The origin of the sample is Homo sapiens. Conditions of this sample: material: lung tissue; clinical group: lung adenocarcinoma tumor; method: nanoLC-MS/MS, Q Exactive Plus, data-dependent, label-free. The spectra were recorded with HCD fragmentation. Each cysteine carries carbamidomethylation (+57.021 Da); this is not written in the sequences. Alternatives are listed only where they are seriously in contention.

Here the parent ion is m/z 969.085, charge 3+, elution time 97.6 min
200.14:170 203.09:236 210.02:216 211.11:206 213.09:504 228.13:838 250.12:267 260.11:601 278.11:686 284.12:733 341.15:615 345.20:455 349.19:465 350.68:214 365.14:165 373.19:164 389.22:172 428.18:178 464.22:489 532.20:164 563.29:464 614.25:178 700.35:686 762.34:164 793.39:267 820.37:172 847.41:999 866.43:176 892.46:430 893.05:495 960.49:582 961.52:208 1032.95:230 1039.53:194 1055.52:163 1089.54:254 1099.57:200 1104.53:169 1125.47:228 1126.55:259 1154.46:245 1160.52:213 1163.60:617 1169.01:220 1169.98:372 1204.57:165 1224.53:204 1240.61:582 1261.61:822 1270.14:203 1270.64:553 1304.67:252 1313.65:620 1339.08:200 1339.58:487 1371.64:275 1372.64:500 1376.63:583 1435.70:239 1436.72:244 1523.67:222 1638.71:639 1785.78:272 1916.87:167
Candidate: LNPDQSGEFMFDFDGDEIFHVDMAK as its M+1 isotope [likely, 80%]; or LNPDQ[Deamidated]SGEFMFDFDGDEIFHVDMAK [unlikely, 10%]
Organism: Homo sapiens; Measured neutral mass: 2904.233 Da (M+1 peak)
Identified fragments (best match): a2+ = 200.14; b2-NH3+ = 211.11; b2+ = 228.13; int. PDQ = 341.15; y3+ = 349.19; y6++ = 350.68; int. PDQS = 428.18; y4+ = 464.22; y5+ = 563.29; int. PDQSGE = 614.25; y6+ = 700.35; y13++ = 762.34; y7+ = 847.41; y23+++ = 893.05; y8+ = 960.49; y9+ = 1089.54; y19++ = 1125.47; y20++ = 1169.01; y10+ = 1204.57; y21-NH3++ = 1224.53; y11+ = 1261.61; y23++ = 1339.08; y23++ isotope = 1339.58; y12+ = 1376.63; y13+ = 1523.67; y14+ = 1638.71; y15+ = 1785.78